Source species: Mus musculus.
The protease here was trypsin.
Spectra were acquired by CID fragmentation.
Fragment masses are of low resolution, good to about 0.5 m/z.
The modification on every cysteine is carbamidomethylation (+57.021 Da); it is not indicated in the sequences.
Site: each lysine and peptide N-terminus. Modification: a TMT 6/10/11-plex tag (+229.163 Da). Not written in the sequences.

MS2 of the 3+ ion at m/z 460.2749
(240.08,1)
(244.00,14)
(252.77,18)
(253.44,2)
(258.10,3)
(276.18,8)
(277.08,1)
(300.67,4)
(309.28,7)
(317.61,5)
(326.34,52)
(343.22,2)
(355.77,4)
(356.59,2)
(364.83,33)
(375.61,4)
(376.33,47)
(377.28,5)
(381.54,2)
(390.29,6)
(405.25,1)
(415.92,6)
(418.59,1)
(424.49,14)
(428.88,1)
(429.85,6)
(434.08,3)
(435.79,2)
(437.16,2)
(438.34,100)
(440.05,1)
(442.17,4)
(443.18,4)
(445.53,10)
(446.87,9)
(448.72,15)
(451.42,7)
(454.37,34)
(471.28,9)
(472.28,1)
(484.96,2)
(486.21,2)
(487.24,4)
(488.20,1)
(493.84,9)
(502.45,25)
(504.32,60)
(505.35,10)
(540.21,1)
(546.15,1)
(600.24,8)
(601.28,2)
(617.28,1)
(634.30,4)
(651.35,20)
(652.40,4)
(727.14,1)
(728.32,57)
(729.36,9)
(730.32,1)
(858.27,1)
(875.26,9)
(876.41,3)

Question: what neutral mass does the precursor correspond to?
Evaluating 3 × (m/z − 1.00728) gives 1377.803 Da.

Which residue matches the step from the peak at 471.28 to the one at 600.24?
Observed 128.96, residue mass 129.04, matched to glutamate (E).

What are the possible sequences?
* IQEQFQK: 99%

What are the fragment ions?
y(2)++ 252.77, y(3)++ 326.34, b(4)-H2O++ 355.77, b(4)++ 364.83, y(1) 376.33, y(1) isotope 377.28, y(4)++ 390.29, b(5)++ 438.34, prec-H2O+++ 454.37, b(2) 471.28, b(2) isotope 472.28, y(2)-NH3 487.24, y(2)-NH3 isotope 488.20, b(6)++ 502.45, y(2) 504.32, y(2) isotope 505.35, b(3) 600.24, b(3) isotope 601.28, y(3)-NH3 634.30, y(3) 651.35, y(3) isotope 652.40, b(4) 728.32, b(4) isotope 729.36

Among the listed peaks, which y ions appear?
y1, y2, y3 and y4.